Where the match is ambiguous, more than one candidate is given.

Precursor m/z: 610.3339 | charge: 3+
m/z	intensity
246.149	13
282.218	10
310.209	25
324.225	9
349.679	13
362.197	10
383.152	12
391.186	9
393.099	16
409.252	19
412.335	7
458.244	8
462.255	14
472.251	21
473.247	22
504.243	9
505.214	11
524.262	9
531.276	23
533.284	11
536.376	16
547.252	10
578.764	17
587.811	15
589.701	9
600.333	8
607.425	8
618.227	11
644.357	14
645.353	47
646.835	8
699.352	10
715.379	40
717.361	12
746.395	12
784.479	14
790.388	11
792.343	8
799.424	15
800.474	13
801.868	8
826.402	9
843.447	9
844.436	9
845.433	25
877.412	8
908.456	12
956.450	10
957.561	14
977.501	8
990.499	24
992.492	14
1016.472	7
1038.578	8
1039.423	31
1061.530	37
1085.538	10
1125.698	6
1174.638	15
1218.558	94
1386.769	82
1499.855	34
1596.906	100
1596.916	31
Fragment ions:
y12	1386.769
y6	715.379
y9	1061.530
y13	1499.855
y14	1596.916
y8	990.499
y9(2+)	531.276
y4	472.251
y10(2+)	587.811
y10	1174.638
y11(2+)	644.357
y6-17(2+)	349.679
y7	843.447
y7-17	826.402
Potential peptides:
  TMPLVLLAFQDKPEAR (confidence 99%)
Elemental formula: C83H137N21O23S | Mass error: -6.5 ppm | Explained intensity: 31% | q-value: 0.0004 | Protein's organism: Mus musculus | Neutral mass: 1827.980 Da | Cleavage: one end was not made by the enzyme

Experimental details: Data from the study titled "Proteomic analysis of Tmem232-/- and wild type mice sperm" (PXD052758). Organism: Mus musculus. Sample details: material: sperm from caudal epididymis; time: 8 weeks old; multiplexed genotypes: Tmem232 knockout and wild type. The digestion used trypsin. MS used: timsTOF Pro. Processing: isotope clusters collapsed and converted to charge 1; other peaks left as measured.